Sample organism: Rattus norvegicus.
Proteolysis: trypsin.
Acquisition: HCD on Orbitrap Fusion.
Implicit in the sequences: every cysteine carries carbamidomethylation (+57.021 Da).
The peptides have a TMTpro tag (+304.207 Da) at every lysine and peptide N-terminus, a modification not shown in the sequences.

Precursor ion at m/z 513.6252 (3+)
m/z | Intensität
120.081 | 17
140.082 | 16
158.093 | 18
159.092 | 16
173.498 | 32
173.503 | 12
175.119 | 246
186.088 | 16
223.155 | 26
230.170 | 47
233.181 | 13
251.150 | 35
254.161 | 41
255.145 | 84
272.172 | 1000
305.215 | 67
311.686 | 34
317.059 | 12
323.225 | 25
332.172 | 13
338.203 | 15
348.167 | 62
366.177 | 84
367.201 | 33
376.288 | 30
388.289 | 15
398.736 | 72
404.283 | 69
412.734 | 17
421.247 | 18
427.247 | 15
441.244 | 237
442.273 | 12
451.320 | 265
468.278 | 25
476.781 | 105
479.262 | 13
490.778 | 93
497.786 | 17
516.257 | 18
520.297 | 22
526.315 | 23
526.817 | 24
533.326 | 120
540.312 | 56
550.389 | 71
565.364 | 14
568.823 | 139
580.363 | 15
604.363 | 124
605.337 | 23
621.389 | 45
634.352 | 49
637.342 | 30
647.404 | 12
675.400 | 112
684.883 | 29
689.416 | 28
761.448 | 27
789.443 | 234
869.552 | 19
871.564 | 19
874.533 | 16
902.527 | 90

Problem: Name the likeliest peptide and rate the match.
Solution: VEAANIHIDPR (99%)

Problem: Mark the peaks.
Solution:
y2	272.172
y1	175.119
b5	789.443
b3	604.363
b2	533.326
b4	675.400
b6	902.527
y2-NH3	255.145
int(HID)	366.177
b1	404.283
tag ion	305.215
b9(2+)	634.352
y2-H2O	254.161
int(IH)	251.150
y6-NH3(2+)	367.201
a1	376.288
y5	637.342
a5	761.448
int(IH-CO)	223.155
b7(2+)	520.297
y1-NH3	158.093
a6	874.533
int(AN)	186.088
int(IHID)	479.262
a4	647.404

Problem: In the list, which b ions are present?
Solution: b1, b2, b3, b4, b5, b6, b7 and b9.

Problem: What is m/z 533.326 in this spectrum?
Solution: The ion b2 accounts for m/z 533.326: the first 2 residues (VE), charge 1+.

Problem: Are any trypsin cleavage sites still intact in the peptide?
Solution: No missed sites.